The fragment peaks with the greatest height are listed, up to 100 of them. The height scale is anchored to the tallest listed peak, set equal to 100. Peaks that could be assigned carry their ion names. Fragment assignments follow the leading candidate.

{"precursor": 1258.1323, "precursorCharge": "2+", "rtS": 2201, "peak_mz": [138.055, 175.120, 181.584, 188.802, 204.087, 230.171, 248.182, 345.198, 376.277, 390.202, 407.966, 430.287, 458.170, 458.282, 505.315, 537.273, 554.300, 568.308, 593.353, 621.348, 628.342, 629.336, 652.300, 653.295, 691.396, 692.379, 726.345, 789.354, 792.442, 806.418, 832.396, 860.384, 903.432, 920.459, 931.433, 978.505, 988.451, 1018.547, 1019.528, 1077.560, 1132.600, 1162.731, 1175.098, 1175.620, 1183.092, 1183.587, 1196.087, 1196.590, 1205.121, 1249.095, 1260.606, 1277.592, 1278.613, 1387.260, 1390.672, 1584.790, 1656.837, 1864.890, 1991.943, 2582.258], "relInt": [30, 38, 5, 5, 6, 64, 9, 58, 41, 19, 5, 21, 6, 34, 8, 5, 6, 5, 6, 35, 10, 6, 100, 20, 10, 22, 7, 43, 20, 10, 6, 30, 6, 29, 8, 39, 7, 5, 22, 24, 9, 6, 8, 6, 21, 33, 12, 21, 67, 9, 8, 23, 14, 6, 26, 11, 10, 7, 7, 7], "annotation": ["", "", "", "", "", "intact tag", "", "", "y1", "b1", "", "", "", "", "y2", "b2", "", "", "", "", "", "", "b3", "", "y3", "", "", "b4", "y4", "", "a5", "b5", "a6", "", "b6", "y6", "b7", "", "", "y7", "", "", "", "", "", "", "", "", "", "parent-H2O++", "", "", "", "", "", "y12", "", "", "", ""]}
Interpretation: (tmt)-C(cam)FDHAAGTSYVVGETWEK(tmt) 90%
PTMs: a TMT 6/10/11-plex tag on the N-terminus, carbamidomethylation on C1 and a TMT 6/10/11-plex tag on K18
Formula: C107[13C]8H169N25[15N]2O34S
Bonds covered: 13 of 17
Precursor neutral mass: 2514.250 Da
Residues whose order the peaks leave open: T8-V11, G13-E14

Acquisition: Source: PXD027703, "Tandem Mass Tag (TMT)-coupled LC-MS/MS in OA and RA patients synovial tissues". The biological source of the sample is Homo sapiens. The enzyme used for digestion was trypsin. Fragment spectra were generated by HCD and measured on Q Exactive.